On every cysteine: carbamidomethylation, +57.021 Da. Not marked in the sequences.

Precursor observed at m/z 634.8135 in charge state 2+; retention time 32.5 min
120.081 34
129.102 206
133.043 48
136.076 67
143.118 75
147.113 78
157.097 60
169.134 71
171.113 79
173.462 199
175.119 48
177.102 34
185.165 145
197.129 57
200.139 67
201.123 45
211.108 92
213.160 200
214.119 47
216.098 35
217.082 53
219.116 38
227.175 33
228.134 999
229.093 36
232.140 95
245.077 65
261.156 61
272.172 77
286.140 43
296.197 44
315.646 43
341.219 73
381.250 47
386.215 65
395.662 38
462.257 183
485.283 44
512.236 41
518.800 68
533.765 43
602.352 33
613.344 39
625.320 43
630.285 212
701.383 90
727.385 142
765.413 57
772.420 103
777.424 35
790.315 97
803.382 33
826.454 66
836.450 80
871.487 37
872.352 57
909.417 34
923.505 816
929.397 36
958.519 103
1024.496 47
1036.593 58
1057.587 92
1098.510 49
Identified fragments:
147.113 y1+
261.156 y2+
602.352 y5+
765.413 y6+
836.450 y7+
1098.510 y9+
171.113 b2+
286.140 b3+
129.102 y1-H2O+
143.118 a2+
136.076 imm. Y
Leading candidate: VADM[Oxidation]AYDIINK - probable, 90%
Calculated monoisotopic mass: 1267.6118 Da
Mass error: +0.5 ppm
Share of listed intensity explained: 13%
Backbone bonds with an ion: 7 of 10
Precursor neutral mass: 1267.612 Da
Peptide ends: one end was not made by the enzyme

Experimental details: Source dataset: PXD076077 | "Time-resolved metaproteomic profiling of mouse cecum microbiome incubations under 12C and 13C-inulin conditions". Mouse cecal microbial communities were incubated anaerobically in diluted medium with inulin, either unlabeled or uniformly 13C-labeled, to trace substrate assimilation into proteins by proteomic stable isotope probing. Samples were taken over a 24-hour time course (0–24 h) with biological replicates and analysed by label-free metaproteomics. The protease used was trypsin. Data were collected with HCD fragmentation on Orbitrap Fusion.